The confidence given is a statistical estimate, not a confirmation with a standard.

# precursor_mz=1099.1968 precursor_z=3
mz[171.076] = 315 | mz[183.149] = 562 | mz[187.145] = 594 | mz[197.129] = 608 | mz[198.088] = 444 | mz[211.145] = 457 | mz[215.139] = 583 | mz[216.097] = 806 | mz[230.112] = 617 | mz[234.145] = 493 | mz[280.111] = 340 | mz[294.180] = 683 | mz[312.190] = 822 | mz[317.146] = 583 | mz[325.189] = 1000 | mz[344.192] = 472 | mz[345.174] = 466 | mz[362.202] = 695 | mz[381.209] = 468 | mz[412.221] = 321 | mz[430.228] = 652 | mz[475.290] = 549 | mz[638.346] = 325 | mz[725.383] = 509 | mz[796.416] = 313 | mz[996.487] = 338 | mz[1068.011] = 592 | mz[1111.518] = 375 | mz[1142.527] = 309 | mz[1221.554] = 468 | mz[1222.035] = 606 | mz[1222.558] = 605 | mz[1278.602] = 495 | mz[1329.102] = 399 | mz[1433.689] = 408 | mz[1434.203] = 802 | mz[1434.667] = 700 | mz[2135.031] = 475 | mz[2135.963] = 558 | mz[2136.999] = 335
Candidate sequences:
* ITQSPLTIC(cam)FPEYTGANKYDEAASYIQSK - very likely
Modified residues: carbamidomethylation on C9
Matched intensity: 72%
Backbone bonds with an ion: 12 of 28
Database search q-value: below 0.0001
Neutral mass: 3294.569 Da
Order not shown by the fragments: I1-T2, Q3-S4, P5-I8, C9-F10, P11-Y19, E21-A22, S28-K29
Fragment matches:
183.149	internal PL-28
187.145	a(2)
197.129	b(2)-18
198.088	internal QS-18
211.145	internal PL
215.139	b(2)
216.097	internal QS
230.112	internal TQ
234.145	y(2)
294.180	internal PLT-18
312.190	internal PLT
317.146	internal TQS
325.189	b(3)-18
344.192	y(3)-18
345.174	y(3)-17
362.202	y(3)
412.221	b(4)-18
430.228	b(4)
475.290	y(4)
638.346	y(5)
725.383	y(6)
796.416	y(7)
996.487	y(9)
1068.011	y(19)(2+)
1111.518	y(10)
1221.554	y(21)(2+)
1433.689	y(25)(2+)
2135.031	y(19)

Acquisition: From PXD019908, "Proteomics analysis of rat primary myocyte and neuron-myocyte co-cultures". organism=Rattus norvegicus. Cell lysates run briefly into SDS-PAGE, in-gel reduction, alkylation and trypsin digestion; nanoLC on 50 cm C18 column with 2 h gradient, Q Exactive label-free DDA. Enzyme used for proteolysis: trypsin. MS instrument: Q Exactive.